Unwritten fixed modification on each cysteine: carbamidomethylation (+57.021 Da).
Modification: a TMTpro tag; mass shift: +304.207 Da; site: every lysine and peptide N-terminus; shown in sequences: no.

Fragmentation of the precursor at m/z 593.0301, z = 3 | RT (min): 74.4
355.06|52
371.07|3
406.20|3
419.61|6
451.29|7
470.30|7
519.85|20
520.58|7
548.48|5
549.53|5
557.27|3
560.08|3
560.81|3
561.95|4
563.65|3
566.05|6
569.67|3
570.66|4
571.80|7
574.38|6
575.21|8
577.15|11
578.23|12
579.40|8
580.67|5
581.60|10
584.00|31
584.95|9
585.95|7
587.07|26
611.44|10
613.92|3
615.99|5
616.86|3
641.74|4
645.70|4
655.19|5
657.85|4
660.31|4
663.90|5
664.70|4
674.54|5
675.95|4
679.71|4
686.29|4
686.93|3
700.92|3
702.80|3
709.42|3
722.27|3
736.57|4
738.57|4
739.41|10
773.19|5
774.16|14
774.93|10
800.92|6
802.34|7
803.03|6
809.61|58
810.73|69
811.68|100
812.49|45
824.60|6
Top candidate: TKTVQCK (98%)
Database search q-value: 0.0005 | Measured neutral mass: 1776.068 Da | Order taken from the database: K2-V4
Fragment annotation:
* 406.20 = b1
* 451.29 = y1
* 519.85 = b4^2+
* 584.00 = b5^2+
* 587.07 = precursor-H2O^3+
* 611.44 = y2
* 739.41 = y3
* 810.73 = a2

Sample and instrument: Biological source: Homo sapiens. The sample: strain: HEK293A; material: cells; extract: streptavidin pulldown of biotinylated proteins; multiplexed conditions: Galphaq(Q209L)-TurboID, Galphaq(wild type)-TurboID, TurboID-CaaX control. Proteins were cut into peptides with trypsin. Instrument: Orbitrap Fusion (fragmentation by CID). Fragment tolerance: 0.5 m/z.